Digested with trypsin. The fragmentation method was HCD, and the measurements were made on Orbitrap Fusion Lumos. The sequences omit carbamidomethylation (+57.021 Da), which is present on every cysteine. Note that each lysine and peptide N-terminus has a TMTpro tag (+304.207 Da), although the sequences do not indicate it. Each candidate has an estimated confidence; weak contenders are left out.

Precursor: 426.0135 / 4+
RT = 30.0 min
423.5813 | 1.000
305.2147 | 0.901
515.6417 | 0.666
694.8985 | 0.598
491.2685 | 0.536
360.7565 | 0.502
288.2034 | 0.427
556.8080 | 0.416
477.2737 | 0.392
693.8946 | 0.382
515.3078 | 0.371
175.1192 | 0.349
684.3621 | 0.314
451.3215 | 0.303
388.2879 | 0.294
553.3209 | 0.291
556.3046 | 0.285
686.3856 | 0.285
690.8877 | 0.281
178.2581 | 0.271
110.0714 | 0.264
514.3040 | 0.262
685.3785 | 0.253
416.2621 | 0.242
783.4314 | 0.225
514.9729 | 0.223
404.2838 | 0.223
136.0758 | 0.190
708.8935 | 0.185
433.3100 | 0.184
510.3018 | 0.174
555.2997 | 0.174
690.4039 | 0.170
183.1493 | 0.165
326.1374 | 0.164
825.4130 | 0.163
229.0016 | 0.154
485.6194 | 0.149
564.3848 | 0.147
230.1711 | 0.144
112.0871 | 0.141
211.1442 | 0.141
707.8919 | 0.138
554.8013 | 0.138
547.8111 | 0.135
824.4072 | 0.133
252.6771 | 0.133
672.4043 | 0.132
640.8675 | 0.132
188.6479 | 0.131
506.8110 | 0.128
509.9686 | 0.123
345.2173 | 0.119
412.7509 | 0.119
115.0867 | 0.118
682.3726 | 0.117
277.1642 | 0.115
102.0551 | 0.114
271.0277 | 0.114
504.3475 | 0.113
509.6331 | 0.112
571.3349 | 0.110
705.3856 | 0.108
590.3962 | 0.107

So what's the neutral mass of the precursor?
A neutral mass of 1700.025 Da follows from (m/z − 1.00728) × 4.

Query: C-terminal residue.
Lysine, symbol K.

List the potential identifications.
VREYELRK, probability 0.99

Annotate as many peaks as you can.
y1 451.3215 | y3^2 360.7565 | y5^2 506.8110 | y6^2 571.3349 | b1 404.2838 | b3^2 345.2173 | b5^2 491.2685 | b6^2 547.8111 | y1-H2O 433.3100 | y2-NH3 590.3962 | y7-NH3^2 640.8675 | b3-NH3 672.4043 | immonium E 102.0551 | immonium R-NH3 112.0871 | immonium Y 136.0758 | intact tag 305.2147

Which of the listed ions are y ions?
y1, y3, y5 and y6.

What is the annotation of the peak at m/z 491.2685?
The peak at m/z 491.2685 is assigned to b5^2, which represents the first 5 residues (VREYE), charge 2+.